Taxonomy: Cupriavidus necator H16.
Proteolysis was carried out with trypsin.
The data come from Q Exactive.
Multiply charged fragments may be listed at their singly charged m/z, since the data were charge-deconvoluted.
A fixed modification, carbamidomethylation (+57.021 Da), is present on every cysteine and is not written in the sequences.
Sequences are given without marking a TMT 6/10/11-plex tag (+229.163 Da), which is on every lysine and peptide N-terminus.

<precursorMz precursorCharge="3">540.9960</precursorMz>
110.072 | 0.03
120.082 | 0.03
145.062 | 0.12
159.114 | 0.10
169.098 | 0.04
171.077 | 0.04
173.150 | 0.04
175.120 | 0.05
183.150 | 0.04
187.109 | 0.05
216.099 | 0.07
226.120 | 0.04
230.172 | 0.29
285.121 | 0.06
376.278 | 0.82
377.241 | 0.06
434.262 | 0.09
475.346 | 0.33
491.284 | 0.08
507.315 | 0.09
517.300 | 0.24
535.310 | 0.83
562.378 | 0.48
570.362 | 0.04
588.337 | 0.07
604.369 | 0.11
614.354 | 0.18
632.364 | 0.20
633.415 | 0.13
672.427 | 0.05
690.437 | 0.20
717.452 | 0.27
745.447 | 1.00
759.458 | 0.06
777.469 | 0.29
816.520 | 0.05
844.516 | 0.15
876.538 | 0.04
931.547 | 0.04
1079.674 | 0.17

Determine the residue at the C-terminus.
K, lysine.

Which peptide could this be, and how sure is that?
FGTPLVSGASVK
Probability: 0.99

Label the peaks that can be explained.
[(376.278, "y1"), (475.346, "y2"), (562.378, "y3"), (633.415, "y4"), (690.437, "y5"), (777.469, "y6"), (876.538, "y7"), (377.241, "b1"), (434.262, "b2"), (535.310, "b3"), (632.364, "b4"), (745.447, "b5"), (844.516, "b6"), (931.547, "b7"), (672.427, "y5-H2O"), (759.458, "y6-H2O"), (517.300, "b3-H2O"), (614.354, "b4-H2O"), (507.315, "a3"), (604.369, "a4"), (717.452, "a5"), (816.520, "a6"), (145.062, "internal SG"), (159.114, "internal VS-CO"), (169.098, "internal VS-H2O"), (187.109, "internal VS"), (216.099, "internal SGA"), (120.082, "immonium F"), (230.172, "whole tag")]

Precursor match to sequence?
Expected m/z 540.9957; deviation +0.6 ppm.

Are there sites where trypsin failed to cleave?
Zero missed sites.

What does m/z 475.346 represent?
Ion: y2. m/z: 475.346. Corresponds to the last 2 residues (VK), charge 1+.

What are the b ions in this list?
b1, b2, b3, b4, b5, b6 and b7.